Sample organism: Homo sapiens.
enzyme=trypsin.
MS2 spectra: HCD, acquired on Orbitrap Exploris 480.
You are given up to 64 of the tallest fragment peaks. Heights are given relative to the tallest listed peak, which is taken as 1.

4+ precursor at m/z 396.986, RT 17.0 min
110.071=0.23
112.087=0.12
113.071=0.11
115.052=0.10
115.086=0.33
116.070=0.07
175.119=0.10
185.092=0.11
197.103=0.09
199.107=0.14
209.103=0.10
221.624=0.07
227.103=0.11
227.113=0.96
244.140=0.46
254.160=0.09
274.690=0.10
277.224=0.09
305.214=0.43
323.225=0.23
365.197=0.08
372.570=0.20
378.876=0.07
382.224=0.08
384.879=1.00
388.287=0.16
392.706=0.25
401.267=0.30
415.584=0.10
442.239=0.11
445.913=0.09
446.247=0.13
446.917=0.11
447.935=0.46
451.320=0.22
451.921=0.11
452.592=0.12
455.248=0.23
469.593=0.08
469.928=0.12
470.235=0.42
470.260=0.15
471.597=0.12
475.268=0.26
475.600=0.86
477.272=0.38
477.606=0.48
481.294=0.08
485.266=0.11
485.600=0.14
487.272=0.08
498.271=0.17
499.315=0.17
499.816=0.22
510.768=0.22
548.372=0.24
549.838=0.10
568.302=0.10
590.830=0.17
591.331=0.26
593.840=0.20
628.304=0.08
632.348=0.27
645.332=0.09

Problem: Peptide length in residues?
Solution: A total of 11 residues.

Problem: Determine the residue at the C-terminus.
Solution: Lysine, written K.

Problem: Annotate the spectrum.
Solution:
b2-NH3+ 227.113
b2+ 244.140
y9+++ 447.935
whole tag 305.214
b4+ 470.235
y4++ 401.267
b7++ 392.706
y2+ 548.372
b9-NH3++ 510.768
y1+ 451.320
y7+++ 372.570
y6-NH3++ 499.315
immonium R-NH3 112.087
a4+ 442.239
y7-NH3++ 549.838
y8+++ 415.584
y2++ 274.690
b6+ 628.304
b10+++ 378.876

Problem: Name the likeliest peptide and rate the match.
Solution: SRPETGRPRPK(tmtpro)
Confidence: very strong, 99%